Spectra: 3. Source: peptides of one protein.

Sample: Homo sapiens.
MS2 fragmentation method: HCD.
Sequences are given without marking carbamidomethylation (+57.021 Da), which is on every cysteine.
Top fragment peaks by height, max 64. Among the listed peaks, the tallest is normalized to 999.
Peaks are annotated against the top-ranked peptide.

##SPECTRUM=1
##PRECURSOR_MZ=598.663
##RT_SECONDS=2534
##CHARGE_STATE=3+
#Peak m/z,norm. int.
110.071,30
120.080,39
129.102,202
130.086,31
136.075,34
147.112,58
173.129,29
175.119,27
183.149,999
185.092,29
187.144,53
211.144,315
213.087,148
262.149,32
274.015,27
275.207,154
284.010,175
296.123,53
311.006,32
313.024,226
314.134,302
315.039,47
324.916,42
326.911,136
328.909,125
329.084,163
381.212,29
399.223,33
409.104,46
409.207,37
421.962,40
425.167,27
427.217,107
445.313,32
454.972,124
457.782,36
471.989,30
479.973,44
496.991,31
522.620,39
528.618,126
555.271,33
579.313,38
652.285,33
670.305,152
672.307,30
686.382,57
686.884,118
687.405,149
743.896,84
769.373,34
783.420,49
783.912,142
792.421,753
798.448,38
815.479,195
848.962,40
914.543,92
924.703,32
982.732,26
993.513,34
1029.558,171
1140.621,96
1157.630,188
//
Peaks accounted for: y_1-H2O 129.10 | y_1-NH3 130.09 | y_1 147.11 | a_2 183.15 | PD-CO internal 185.09 | b_2 211.14 | PD internal 213.09 | y_2 275.21 | PDT-H2O internal 296.12 | PDT internal 314.13 | LPDT internal 427.22 | y_4 445.31 | y_14^3 528.62 | y_10^2 579.31 | PDTIQD internal 670.31 | y_12^2 686.38 | y_6 687.41 | y_13^2 743.90 | y_14-H2O^2 783.42 | y_14-NH3^2 783.91 | y_14^2 792.42 | y_7-NH3 798.45 | y_7 815.48 | y_15^2 848.96 | y_8 914.54 | y_9 1029.56 | y_10 1157.63
Assignment: PLPDTIQDVQNQAVKK
Reliability: 0.99

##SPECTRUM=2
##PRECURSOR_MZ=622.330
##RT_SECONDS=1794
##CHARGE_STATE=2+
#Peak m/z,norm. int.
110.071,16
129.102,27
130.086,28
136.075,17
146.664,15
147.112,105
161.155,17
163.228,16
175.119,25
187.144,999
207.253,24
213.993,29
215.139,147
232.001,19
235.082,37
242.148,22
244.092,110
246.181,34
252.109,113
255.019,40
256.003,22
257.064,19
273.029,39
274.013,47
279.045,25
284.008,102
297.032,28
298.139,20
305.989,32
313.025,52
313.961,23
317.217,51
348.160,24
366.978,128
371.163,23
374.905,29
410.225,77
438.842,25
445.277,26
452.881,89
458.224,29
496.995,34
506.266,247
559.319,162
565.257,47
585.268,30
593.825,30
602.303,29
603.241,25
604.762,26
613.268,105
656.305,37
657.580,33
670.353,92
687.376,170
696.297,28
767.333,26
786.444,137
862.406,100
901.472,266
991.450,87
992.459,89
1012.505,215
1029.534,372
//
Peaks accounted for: y_1-H2O 129.10 | y_1-NH3 130.09 | y_1 147.11 | a_2 187.14 | b_2 215.14 | IQ internal 242.15 | QD internal 244.09 | y_2 246.18 | y_3 317.22 | y_4 445.28 | b_4 458.22 | y_9-H2O^2 506.27 | y_5 559.32 | y_6-NH3 670.35 | y_6 687.38 | y_7 786.44 | y_8 901.47 | y_9-NH3 1012.51 | y_9 1029.53
Assignment: TIQDVQNQAVK
Reliability: 0.90

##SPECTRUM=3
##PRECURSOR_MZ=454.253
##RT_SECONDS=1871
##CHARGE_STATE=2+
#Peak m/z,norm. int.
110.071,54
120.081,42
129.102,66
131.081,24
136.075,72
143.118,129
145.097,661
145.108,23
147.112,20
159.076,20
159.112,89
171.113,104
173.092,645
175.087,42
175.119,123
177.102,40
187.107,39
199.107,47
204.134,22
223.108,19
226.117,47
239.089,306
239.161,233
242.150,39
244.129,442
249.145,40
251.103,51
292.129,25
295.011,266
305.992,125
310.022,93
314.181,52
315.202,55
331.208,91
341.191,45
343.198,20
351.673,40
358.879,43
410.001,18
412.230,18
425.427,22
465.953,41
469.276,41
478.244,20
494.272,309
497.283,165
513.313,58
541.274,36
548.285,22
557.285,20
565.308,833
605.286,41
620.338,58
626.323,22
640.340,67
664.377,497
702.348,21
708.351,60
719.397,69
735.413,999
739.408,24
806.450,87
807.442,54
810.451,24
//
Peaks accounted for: immonium Y 136.08 | AV-CO internal 143.12 | a_2 145.10 | AV internal 171.11 | b_2 173.09 | y_1 175.12 | b_3-H2O 226.12 | AAV internal 242.15 | b_3 244.13 | AYG internal 292.13 | y_3-NH3 314.18 | a_4 315.20 | y_3 331.21 | b_4 343.20 | y_4 494.27 | y_5-NH3 548.29 | y_5 565.31 | y_6 664.38 | y_7 735.41 | y_8 806.45
Assignment: TAAVAYGVR
Reliability: 0.99

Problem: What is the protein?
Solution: Solute carrier family 22 member 12 (SLC22A12, Q96S37).

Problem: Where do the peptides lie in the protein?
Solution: TAAVAYGVR (248-256), PLPDTIQDVQNQAVKK (522-537), TIQDVQNQAVK (526-536).

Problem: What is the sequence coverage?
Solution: They account for 25 of the protein's 553 residues (5%).